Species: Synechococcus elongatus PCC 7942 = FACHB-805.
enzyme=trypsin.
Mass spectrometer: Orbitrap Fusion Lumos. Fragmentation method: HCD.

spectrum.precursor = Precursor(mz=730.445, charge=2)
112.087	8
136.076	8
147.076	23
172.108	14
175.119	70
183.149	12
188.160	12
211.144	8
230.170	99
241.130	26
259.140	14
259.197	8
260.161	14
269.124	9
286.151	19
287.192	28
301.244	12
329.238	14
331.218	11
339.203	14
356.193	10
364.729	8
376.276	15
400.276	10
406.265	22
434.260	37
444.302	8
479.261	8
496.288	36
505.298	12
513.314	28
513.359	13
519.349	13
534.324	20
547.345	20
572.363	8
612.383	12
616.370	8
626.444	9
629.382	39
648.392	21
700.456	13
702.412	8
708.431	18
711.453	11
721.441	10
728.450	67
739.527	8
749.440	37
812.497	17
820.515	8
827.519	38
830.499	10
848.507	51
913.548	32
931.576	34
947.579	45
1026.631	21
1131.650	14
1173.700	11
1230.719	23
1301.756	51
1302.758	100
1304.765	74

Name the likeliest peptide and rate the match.
1. [+229.1629]-GFLTTVVPLQR: 99%

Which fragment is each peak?
mz,ion
112.087,R-NH3 immonium
175.119,y1
230.170,whole tag
259.197,a1
286.151,y2-NH3
287.192,b1
339.203,int. PLQ
406.265,a2
434.260,b2
496.288,y4-NH3
513.314,y4
519.349,a3
547.345,b3
612.383,y5
648.392,b4
711.453,y6
721.441,prec-H2O++
749.440,b5
812.497,y7
820.515,a6
830.499,b6-H2O
848.507,b6
913.548,y8
947.579,b7
1026.631,y9
1173.700,y10

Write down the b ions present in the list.
b1, b2, b3, b4, b5, b6 and b7.

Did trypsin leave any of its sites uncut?
Count: 0.

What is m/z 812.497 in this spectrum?
Assignment for m/z 812.497: y7, i.e. the last 7 residues (TVVPLQR), charge 1+.

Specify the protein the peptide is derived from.
Lipase (Synpcc7942_1839, Q31M50), residues 44 to 54 (other genes whose proteins hold it: 1).